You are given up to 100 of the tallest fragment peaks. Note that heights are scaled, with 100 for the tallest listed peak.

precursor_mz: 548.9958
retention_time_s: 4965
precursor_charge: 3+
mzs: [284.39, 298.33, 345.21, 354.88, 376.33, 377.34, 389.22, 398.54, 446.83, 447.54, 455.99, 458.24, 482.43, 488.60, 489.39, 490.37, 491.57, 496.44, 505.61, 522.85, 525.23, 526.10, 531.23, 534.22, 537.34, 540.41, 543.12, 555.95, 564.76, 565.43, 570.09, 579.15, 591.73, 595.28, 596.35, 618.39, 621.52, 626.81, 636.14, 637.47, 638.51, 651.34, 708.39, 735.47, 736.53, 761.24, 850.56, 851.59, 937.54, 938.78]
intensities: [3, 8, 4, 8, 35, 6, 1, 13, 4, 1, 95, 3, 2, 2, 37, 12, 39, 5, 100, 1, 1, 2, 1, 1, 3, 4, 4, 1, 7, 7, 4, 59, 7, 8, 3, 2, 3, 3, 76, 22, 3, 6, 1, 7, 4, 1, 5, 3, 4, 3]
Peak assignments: y1 at 376.33, y2 at 489.39, y4 at 735.47, y5 at 850.56, y6 at 937.54, b1 at 345.21, b2 at 458.24, b3 at 595.28, b3^2+ at 298.33, b4 at 708.39, b4^2+ at 354.88, b5^2+ at 398.54, b6^2+ at 455.99, b7^2+ at 505.61, b8^2+ at 579.15, b6-H2O^2+ at 446.83, y1 iso1 at 377.34, y2 iso1 at 490.37, b3 iso1 at 596.35, y4 iso1 at 736.53, y5 iso1 at 851.59
Shortlist:
1. (tmt)-DLHLSDVFLK(tmt) (0.99)
Formula: C71[13C]8H127N15[15N]2O20 | Error: +0.2 ppm | Share of listed intensity explained: 66% | Bonds covered: 9 of 9 | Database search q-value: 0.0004 | Protein match: Complement component C6 (C6, P13671) | Species: Homo sapiens | Neutral mass: 1643.966 Da | Residues the ladder does not order: none

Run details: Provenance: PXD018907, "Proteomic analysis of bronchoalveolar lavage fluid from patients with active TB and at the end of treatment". The sample derives from Homo sapiens. Experimental condition: material: bronchoalveolar lavage fluid supernatant; mixed groups: active TB pretreatment and end of treatment in one TMT set; extract: albumin and IgG depleted, C18 StageTip fractionated peptides; fraction: fraction 6. Proteolysis: trypsin. For these measurements the instrument was Orbitrap Fusion Lumos and fragmentation was done by CID. Fragment masses are of low resolution, good to about 0.5 m/z.